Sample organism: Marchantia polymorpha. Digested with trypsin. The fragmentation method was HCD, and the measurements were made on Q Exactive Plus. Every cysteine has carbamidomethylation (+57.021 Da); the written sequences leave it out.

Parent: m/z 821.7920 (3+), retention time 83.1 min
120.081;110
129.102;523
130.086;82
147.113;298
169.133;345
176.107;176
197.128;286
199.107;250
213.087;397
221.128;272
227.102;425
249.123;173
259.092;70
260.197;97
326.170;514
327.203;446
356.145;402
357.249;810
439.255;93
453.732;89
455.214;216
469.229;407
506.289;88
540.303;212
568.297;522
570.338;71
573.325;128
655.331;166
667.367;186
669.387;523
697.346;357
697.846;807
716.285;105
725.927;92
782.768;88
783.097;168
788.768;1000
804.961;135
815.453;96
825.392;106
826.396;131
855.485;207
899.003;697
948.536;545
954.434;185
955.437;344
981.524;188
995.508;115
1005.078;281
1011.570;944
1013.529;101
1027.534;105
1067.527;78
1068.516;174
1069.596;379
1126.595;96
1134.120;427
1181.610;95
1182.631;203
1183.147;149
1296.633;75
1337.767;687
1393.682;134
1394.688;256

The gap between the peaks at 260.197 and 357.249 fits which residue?
It works out to 97.052, which fits proline (P) (residue mass 97.053).

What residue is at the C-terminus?
It is lysine (K).

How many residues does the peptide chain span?
Number of residues: 23.

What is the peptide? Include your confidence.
{"VPEELVSTSALPTKPVLETDPLK": "99%"}

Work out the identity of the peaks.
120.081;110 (?)
129.102;523 (y1-H2O)
130.086;82 (y1-NH3)
147.113;298 (y1)
169.133;345 (a2)
176.107;176 (?)
197.128;286 (b2)
199.107;250 (PT internal)
213.087;397 (DP internal)
221.128;272 (?)
227.102;425 (PE internal)
249.123;173 (?)
259.092;70 (EE internal)
260.197;97 (y2)
326.170;514 (b3)
327.203;446 (PTK internal)
356.145;402 (PEE internal)
357.249;810 (y3)
439.255;93 (PVLE internal)
453.732;89 (?)
455.214;216 (b4)
469.229;407 (PEEL internal)
506.289;88 (y9(2+))
540.303;212 (a5)
568.297;522 (b5)
570.338;71 (y10(2+))
573.325;128 (y5)
655.331;166 (PEELVS internal)
667.367;186 (b6)
669.387;523 (y12(2+))
697.346;357 (?)
697.846;807 (?)
716.285;105 (?)
725.927;92 (y13(2+))
782.768;88 (?)
783.097;168 (?)
788.768;1000 (y22(3+))
804.961;135 (y15(2+))
815.453;96 (y7)
825.392;106 (?)
826.396;131 (?)
855.485;207 (y16(2+))
899.003;697 (y17(2+))
948.536;545 (y18(2+))
954.434;185 (?)
955.437;344 (?)
981.524;188 (?)
995.508;115 (b10-H2O)
1005.078;281 (y19(2+))
1011.570;944 (y9)
1013.529;101 (?)
1027.534;105 (?)
1067.527;78 (?)
1068.516;174 (?)
1069.596;379 (y20(2+))
1126.595;96 (b11)
1134.120;427 (y21(2+))
1181.610;95 (?)
1182.631;203 (?)
1183.147;149 (?)
1296.633;75 (?)
1337.767;687 (y12)
1393.682;134 (?)
1394.688;256 (?)